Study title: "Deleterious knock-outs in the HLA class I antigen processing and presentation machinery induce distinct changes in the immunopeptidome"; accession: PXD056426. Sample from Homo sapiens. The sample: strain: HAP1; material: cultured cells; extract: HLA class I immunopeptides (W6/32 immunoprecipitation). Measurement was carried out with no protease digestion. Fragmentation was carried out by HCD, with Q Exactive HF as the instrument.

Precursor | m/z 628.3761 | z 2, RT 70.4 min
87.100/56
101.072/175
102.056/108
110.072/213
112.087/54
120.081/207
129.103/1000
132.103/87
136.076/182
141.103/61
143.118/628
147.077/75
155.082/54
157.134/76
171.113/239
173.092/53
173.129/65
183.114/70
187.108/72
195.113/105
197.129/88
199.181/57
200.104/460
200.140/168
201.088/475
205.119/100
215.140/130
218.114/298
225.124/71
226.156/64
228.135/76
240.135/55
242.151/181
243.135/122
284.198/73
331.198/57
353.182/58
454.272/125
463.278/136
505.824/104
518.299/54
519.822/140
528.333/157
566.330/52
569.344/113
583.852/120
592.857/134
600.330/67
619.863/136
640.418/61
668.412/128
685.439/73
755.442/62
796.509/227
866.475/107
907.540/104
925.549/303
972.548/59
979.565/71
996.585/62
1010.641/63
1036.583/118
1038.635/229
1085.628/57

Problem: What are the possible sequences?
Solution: GLLERVKELQA
Probability: 99%

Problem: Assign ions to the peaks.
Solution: 143.118 a2, 201.088 y2-NH3, 200.104 y2-H2O, 925.549 b8, 218.114 y2, 171.113 b2, 1038.635 b9, 796.509 b7, 101.072 immonium Q, 519.822 b9^2+, 619.863 precursor-NH3^2+, 463.278 b8^2+, 668.412 b6, 454.272 b8-H2O^2+, 583.852 b10^2+, 569.344 b5, 102.056 immonium E, 907.540 b8-H2O, 284.198 b3, 1010.641 a9, 640.418 a6, 972.548 y8, 1085.628 y9, 331.198 y3, 112.087 immonium R-NH3

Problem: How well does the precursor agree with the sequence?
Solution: The mass error is +6.4 ppm, as the calculated m/z is 628.3721.

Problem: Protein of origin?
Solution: Vigilin (HDLBP, Q00341), residues 1033 to 1043.